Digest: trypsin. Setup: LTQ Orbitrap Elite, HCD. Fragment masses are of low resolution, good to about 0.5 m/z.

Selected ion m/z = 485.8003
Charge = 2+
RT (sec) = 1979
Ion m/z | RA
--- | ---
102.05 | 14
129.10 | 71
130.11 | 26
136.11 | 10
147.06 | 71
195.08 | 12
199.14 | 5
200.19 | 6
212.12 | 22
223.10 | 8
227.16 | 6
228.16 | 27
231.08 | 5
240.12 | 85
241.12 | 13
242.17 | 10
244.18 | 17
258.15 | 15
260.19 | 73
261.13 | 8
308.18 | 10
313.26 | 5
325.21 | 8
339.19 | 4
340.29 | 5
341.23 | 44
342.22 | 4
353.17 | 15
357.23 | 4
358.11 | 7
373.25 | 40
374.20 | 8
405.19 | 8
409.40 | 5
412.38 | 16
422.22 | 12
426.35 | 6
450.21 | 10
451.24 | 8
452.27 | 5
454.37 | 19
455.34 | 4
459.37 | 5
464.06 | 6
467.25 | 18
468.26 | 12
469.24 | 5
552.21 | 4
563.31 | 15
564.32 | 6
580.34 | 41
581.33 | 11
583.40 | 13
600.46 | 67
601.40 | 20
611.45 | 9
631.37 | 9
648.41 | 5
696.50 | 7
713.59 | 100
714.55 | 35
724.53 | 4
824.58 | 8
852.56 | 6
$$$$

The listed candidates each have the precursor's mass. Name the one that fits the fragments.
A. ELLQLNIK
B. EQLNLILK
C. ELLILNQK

It is B, EQLNLILK.

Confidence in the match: 0.99
What each peak is:
- 713.59: y6
- 240.12: b2-H2O
- 260.19: y2
- 129.10: y1-H2O
- 147.06: y1
- 600.46: y5
- 580.34: b5-H2O
- 373.25: y3
- 714.55: y6 M+1
- 601.40: y5 M+1
- 467.25: b4-H2O
- 244.18: y4(2+)
- 353.17: b3-H2O
- 258.15: b2
- 102.05: a1
- 583.40: y5-NH3
- 824.58: b7 or y7-NH3
- 374.20: y3 M+1
- 696.50: y6-NH3
- 357.23: y6(2+)